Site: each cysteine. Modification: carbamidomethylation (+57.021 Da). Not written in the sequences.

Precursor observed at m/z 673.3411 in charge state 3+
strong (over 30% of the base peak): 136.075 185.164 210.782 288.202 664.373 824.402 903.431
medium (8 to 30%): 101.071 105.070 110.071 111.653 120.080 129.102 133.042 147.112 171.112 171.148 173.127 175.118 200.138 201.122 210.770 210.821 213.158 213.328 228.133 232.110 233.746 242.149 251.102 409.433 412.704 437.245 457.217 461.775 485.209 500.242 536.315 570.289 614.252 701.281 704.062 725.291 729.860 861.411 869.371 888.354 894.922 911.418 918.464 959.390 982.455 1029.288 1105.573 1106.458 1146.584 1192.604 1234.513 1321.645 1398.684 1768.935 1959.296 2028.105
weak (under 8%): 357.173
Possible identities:
1. VLPSYHESPALCQVYVR 99%
Calculated monoisotopic mass: 2017.0091 Da
Precursor mass error: -3.8 ppm
Share of listed intensity explained: 53%
Bond coverage: 10 of 16
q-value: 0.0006
Source protein: MAGUK p55 subfamily member 6-like isoform X1 (LOC116295784, A0A6P8HW41)
Precursor neutral mass: 2017.001 Da
Residues whose order the peaks leave open: V1-L2, P3-Y5, P9-L11, Y15-V16
Marked peaks: 101.07 [immonium Q], 110.07 [immonium H], 133.04 [immonium C(cam)], 136.08 [immonium Y], 175.12 [y1+], 185.16 [a2+], 200.14 [int QV-CO], 213.16 [b2+], 228.13 [int QV], 251.10 [int SY], 412.70 [y6++], 437.25 [y3+], 457.22 [b8++], 485.21 [int PSYH], 536.32 [y4+], 614.25 [int PSYHE], 664.37 [y5+], 701.28 [int PSYHES], 729.86 [y12++], 824.40 [y6+], 894.92 [y15-NH3++], 903.43 [y15++], 1105.57 [y9+], 1192.60 [y10+], 1321.65 [y11+]
Probable co-eluting peptide: IGAFAYMECSAK, 2+, precursor 674.31. Ions: 147.11 [y1+], 171.11 [b2+], 242.15 [b3+], 725.29 [y6+], 888.35 [y7+], 959.39 [y8+], 1106.46 [y9+], 1234.51 [y11+]

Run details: Organism of origin: Actinia fragacea. Experimental condition: extract: SDT buffer protein extract, trypsin digest. Digestion protease: trypsin. Data acquired on Q Exactive HF.